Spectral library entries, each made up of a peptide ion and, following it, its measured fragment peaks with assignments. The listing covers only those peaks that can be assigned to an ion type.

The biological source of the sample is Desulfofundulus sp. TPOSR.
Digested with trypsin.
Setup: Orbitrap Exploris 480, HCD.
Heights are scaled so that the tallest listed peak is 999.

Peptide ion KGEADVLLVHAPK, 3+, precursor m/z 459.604
101.108 | 100 = a1; 110.072 | 422 = H immonium; 129.103 | 999 = y1-H2O; 130.087 | 75 = y1-NH3; 147.114 | 98 = y1; 209.104 | 159 = int(HA); 244.167 | 164 = y2; 308.173 | 159 = int(VHA)
315.204 | 136 = y3; 350.220 | 80 = int(LVH); 389.255 | 97 = y7²⁺; 421.257 | 132 = int(LVHA); 452.267 | 221 = y4; 501.230 | 298 = b5; 551.332 | 280 = y5; 572.304 | 108 = a6
600.301 | 434 = b6; 664.416 | 348 = y6; 713.388 | 307 = b7; 777.504 | 135 = y7; 826.475 | 127 = b8
Certainty: near certain

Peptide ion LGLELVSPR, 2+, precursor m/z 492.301
102.055 | 117 = E immonium; 171.114 | 190 = b2; 175.120 | 135 = y1; 300.159 | 96 = int(GLE); 359.206 | 314 = y3; 413.247 | 157 = b4; 458.275 | 629 = y4; 571.358 | 999 = y5
682.388 | 121 = y6-H2O; 700.403 | 979 = y6; 813.490 | 233 = y7; 870.509 | 818 = y8
Certainty: near certain

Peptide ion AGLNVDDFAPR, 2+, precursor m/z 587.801
120.081 | 205 = F immonium; 143.119 | 65 = int(GL-CO); 171.115 | 59 = int(GL); 175.121 | 65 = y1; 186.126 | 120 = int(NV-CO); 214.120 | 69 = int(NV); 228.136 | 161 = int(LN); 242.152 | 106 = b3
255.146 | 74 = y2-NH3; 272.174 | 215 = y2; 285.157 | 86 = int(GLN); 343.212 | 140 = y3; 356.196 | 118 = b4; 455.267 | 64 = b5; 490.282 | 361 = y4; 605.305 | 338 = y5
702.328 | 53 = y6-H2O; 720.335 | 999 = y6; 819.405 | 402 = y7; 916.425 | 108 = y8-NH3; 933.449 | 571 = y8
Certainty: near certain

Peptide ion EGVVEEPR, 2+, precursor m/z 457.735
102.056 | 76 = a1; 159.078 | 23 = a2; 169.062 | 83 = b2-H2O; 171.150 | 64 = int(VV-CO); 175.120 | 80 = y1; 187.072 | 224 = b2; 199.145 | 34 = int(VV); 201.125 | 37 = int(VE-CO)
229.119 | 82 = int(VE); 255.146 | 88 = y2-NH3; 258.147 | 24 = a3; 259.095 | 19 = int(EE); 268.130 | 81 = b3-H2O; 272.173 | 521 = y2; 286.141 | 97 = b3; 315.168 | 69 = y5²⁺
367.198 | 44 = b4-H2O; 383.205 | 27 = y3-H2O; 401.216 | 261 = y3; 512.248 | 114 = y4-H2O; 530.259 | 999 = y4; 629.328 | 875 = y5; 728.400 | 91 = y6; 785.417 | 73 = y7
Certainty: near certain